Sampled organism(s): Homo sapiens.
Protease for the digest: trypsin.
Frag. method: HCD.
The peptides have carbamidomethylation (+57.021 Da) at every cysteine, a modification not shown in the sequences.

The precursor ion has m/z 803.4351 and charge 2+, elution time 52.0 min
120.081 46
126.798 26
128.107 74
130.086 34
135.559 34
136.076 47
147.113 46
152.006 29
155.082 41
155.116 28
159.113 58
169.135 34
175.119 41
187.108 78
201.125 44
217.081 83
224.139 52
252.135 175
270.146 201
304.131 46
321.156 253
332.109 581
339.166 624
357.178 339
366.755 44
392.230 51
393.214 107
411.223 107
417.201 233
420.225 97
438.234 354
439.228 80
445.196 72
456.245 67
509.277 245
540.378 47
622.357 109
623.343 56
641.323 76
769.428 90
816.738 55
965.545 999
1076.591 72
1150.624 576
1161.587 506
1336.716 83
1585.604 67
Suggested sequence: [Acetyl]-LNSVGQPVFLSQFK
Confidence in the match: firm
Modifications: acetylation on the N-terminus
Formula: C75H116N18O21
Explained intensity: 61%
Cleavages seen: 8 of 13
Protein: Methyltransferase-like protein 22 (METTL22, Q9BUU2)
Location: 38-51
Species: Homo sapiens
Measured neutral mass: 1604.856 Da
Order taken from the database: L1-N2, G5-Q6, P7-V8, S11-F13
Fragment matches:
120.081,immonium F
128.107,a(1)
130.086,y(1)-NH3
147.113,y(1)
159.113,internal SV-CO
187.108,internal SV
201.125,internal LS
252.135,b(2)-H2O
270.146,b(2)
339.166,b(3)-H2O
357.178,b(3)
438.234,b(4)-H2O
456.245,b(4)
509.277,y(4)
622.357,y(5)
641.323,b(6)
769.428,y(6)
965.545,y(8)
1076.591,y(9)-NH3
1150.624,y(10)
1336.716,y(12)